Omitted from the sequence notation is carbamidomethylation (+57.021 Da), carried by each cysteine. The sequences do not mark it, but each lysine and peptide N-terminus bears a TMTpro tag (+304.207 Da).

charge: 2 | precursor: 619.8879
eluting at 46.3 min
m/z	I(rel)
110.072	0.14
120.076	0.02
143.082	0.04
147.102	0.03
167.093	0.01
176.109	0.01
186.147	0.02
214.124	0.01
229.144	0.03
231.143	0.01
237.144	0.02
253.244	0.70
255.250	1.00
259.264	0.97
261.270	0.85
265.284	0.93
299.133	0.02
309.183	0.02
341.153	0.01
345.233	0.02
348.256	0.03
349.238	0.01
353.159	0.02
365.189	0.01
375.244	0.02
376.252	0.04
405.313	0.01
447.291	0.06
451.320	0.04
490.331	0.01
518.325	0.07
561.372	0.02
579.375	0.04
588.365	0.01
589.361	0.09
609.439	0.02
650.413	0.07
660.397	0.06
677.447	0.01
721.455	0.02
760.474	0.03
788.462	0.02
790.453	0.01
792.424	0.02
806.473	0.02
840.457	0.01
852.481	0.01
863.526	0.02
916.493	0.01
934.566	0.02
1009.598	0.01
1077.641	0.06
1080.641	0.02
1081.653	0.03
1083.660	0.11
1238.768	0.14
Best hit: AAAAAGAK, probability 0.90
PTMs: only the fixed ones
Elemental formula: C42[13C]14H97N11[15N]4O15
Precursor mass error: -2.2 ppm
From protein: H1.10 linker histone (LOC113836998, A0A8C2M9P6)
Species: Cricetulus griseus
Measured neutral mass: 1237.761 Da
What each peak is: y1 = 451.320 | y3 = 579.375 | y4 = 650.413 | y5 = 721.455 | y7 = 863.526 | b1 = 376.252 | b2 = 447.291 | b3 = 518.325 | b4 = 589.361 | b5 = 660.397 | b7 = 788.462 | a1 = 348.256 | a3 = 490.331 | precursor = 1238.768

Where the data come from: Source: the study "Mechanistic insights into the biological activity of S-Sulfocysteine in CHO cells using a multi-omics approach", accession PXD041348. The sample originates from Cricetulus griseus. Digested with trypsin. Tandem mass spectra were obtained on timsTOF Pro.